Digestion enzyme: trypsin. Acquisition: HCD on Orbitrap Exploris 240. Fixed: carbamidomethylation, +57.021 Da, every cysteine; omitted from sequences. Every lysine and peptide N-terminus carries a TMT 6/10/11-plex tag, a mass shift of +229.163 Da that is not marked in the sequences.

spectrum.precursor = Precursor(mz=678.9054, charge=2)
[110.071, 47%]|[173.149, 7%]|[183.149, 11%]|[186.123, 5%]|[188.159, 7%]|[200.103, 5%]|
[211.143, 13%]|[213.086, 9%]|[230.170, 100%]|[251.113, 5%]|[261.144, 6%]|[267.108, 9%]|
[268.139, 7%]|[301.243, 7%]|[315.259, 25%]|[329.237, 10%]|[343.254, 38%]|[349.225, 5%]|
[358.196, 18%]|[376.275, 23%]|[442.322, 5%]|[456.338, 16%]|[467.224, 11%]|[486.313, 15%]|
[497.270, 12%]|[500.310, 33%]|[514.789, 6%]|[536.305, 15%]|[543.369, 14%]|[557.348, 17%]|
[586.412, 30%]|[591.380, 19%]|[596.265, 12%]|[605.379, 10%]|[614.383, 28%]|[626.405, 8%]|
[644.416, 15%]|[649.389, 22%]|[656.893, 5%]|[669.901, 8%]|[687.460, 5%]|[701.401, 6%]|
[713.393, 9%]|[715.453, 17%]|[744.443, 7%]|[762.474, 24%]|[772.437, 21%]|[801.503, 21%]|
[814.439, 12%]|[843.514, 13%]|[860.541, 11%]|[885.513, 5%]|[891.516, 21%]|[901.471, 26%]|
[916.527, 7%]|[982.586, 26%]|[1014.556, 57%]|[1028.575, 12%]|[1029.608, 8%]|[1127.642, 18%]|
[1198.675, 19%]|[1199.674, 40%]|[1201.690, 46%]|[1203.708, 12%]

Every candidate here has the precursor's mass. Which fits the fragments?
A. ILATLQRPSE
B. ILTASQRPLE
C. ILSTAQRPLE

It's C: ILSTAQRPLE.

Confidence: 99%
Peak annotations:
- 261.144: y2
- 358.196: y3
- 713.393: y6
- 814.439: y7
- 901.471: y8
- 1014.556: y9
- 343.254: b1
- 456.338: b2
- 543.369: b3
- 644.416: b4
- 715.453: b5
- 843.514: b6
- 500.310: b7(2+)
- 605.379: b9(2+)
- 497.270: y4-NH3
- 626.405: b4-H2O
- 982.586: b7-NH3
- 315.259: a1
- 687.460: a5
- 669.901: precursor-H2O(2+)
- 230.170: intact tag
Looks chimeric with: VLDSGAPIK (2+, m/z 679.43): y1 376.275, b2 442.322, b3 557.348, y3 586.412, b5 701.401, b6 772.437, y6 801.503, y7 916.527, y8 1029.608